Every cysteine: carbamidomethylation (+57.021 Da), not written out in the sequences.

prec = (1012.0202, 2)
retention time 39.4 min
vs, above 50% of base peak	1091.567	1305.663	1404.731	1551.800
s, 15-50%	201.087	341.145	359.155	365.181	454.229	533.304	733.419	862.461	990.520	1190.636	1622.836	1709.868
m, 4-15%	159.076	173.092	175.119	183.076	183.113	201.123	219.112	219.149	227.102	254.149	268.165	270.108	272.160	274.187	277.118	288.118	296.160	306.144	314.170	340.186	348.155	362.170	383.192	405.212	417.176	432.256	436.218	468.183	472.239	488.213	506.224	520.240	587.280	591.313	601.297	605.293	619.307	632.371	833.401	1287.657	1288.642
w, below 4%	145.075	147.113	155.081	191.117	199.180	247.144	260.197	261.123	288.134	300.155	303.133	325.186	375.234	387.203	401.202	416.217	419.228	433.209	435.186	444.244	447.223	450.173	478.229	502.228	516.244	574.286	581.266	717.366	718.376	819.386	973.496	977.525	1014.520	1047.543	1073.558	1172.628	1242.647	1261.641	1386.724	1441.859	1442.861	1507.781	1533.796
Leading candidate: EAISAFVDVTQETVTGTVR
Match probability: 99%
Also possible: none close
Chemical formula: C87H143N23O32 | Calculated mass: 2022.0269 Da | Cleavages seen: 17 of 18 | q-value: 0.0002 | Protein: Argininosuccinate synthase (argG, A3DBU1) | Protein positions: 325-343 | Measured neutral mass: 2022.026 Da | Order not fixed by the main ion series: E1-A2
Fragment ions: SA internal at 159.08, a2 at 173.09, y1 at 175.12, b2-H2O at 183.08, IS-H2O internal at 183.11, AF-CO internal at 191.12, b2 at 201.09, IS internal at 201.12, AF internal at 219.11, FV-CO internal at 219.15, FV internal at 247.14, AIS-H2O internal at 254.15, AIS internal at 272.16, y2 at 274.19, SAF-H2O internal at 288.13, b3-H2O at 296.16, SAF internal at 306.14, b3 at 314.17, TQE-H2O internal at 341.15, TQE internal at 359.16, FVD internal at 362.17, y3 at 375.23, b4-H2O at 383.19, b4 at 401.20, SAFV internal at 405.21, ISAF internal at 419.23, y4 at 432.26, AFVD internal at 433.21, a5 at 444.24, b5-H2O at 454.23, b5 at 472.24, y5 at 533.30, a6 at 591.31, b6-H2O at 601.30, b6 at 619.31, y6 at 632.37, b7 at 718.38, y7 at 733.42, b8 at 833.40, y8 at 862.46, y9-NH3 at 973.50, y9 at 990.52, y10-H2O at 1073.56, y10 at 1091.57, y11-H2O at 1172.63, y11 at 1190.64, y12-H2O at 1287.66, y12-NH3 at 1288.64, y12 at 1305.66, y13-H2O at 1386.72, y13 at 1404.73, y14-H2O at 1533.80, y14 at 1551.80, y15 at 1622.84, y16 at 1709.87

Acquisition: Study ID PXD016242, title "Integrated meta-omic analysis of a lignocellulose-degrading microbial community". Recorded for this sample: organism: SEM1b microbial consortium (Ruminiclostridium thermocellum, Coprothermobacter proteolyticus, Methanothermobacter thermautotrophicus and others); material: cells from culture; medium: spruce cellulose medium; time: 18 h. Digestion was done with trypsin. Instrument: Q Exactive; fragmentation: HCD.